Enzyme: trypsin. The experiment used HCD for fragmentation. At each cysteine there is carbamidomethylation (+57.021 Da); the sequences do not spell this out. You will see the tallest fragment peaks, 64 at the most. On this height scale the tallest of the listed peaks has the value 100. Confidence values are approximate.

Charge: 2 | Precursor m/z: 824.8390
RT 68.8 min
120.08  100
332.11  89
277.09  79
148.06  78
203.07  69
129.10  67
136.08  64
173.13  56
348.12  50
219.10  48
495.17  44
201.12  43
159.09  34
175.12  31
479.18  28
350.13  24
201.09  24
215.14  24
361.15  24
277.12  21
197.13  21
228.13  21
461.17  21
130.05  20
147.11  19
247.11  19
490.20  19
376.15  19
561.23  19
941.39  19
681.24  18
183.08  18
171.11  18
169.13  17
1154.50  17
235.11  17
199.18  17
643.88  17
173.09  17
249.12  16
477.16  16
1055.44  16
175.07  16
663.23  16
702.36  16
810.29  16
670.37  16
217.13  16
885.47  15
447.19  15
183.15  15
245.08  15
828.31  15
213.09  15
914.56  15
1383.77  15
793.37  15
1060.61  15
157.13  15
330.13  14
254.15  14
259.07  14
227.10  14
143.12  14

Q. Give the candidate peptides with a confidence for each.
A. SDEFSDFLNVM(ox)EAE (0.99)

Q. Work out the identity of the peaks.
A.
148.06: y_1
219.10: y_2
495.17: y_4
203.07: b_2
332.11: b_3
479.18: b_4
681.24: b_6
828.31: b_7
941.39: b_8
1055.44: b_9
1154.50: b_10
130.05: y_1-H2O
201.09: y_2-H2O
330.13: y_3-H2O
477.16: y_4-H2O
461.17: b_4-H2O
663.23: b_6-H2O
810.29: b_7-H2O
175.07: a_2
348.12: internal M(ox)EA
350.13: internal FSD
361.15: internal NVM(ox)
376.15: internal VM(ox)E
447.19: internal VM(ox)EA
120.08: immonium F

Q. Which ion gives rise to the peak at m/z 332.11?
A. m/z 332.11 is assigned as b_3, that is, the first 3 residues (SDE), charge 1+.

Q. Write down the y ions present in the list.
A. y1, y2 and y4.

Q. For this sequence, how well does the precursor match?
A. That is an error of +1.5 ppm, since the calculated m/z is 824.8378.

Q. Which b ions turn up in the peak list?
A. b2, b3, b4, b6, b7, b8, b9 and b10.